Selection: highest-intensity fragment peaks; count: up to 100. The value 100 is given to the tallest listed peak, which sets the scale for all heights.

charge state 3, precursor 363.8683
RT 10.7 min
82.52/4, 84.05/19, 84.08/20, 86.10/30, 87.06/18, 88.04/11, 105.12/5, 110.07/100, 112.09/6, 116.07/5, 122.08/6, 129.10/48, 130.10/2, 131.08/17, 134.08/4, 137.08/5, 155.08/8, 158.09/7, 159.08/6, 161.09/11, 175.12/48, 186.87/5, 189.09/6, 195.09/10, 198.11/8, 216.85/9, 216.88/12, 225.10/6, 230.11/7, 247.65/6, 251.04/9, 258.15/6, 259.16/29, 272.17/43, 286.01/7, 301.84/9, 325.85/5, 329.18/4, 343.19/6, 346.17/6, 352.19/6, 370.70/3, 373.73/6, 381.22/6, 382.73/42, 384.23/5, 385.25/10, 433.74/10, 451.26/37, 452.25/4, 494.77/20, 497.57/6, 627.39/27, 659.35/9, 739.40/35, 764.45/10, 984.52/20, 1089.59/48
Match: TSHHGGKIPR (0.99)
Formula: C46H76N18O13; Calculated monoisotopic mass: 1088.5839 Da; Mass error: -0.8 ppm; Matched intensity: 55%; Protein: Mediator of RNA polymerase II transcription subunit 13 (MED13, Q9UHV7); Protein positions: 360-369; Species: Homo sapiens; Residues whose order the peaks leave open: G5-K7
Explained peaks:
* 84.08 = imm K-NH3
* 86.10 = imm L/I
* 110.07 = imm H
* 112.09 = imm R-NH3
* 158.09 = y1-NH3
* 161.09 = a2
* 175.12 = y1
* 189.09 = b2
* 195.09 = HG internal
* 225.10 = SH internal
* 272.17 = y2
* 382.73 = y7++
* 385.25 = y3
* 451.26 = y8++
* 494.77 = y9++
* 627.39 = y6
* 764.45 = y7
* 1089.59 = precursor

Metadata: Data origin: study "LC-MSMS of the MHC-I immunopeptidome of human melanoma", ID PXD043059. Source species: Homo sapiens. Conditions of this sample: extract: MHC class I immunoprecipitated peptides. Peptides analyzed as is, no protease digest. Which instrument? orbitrap.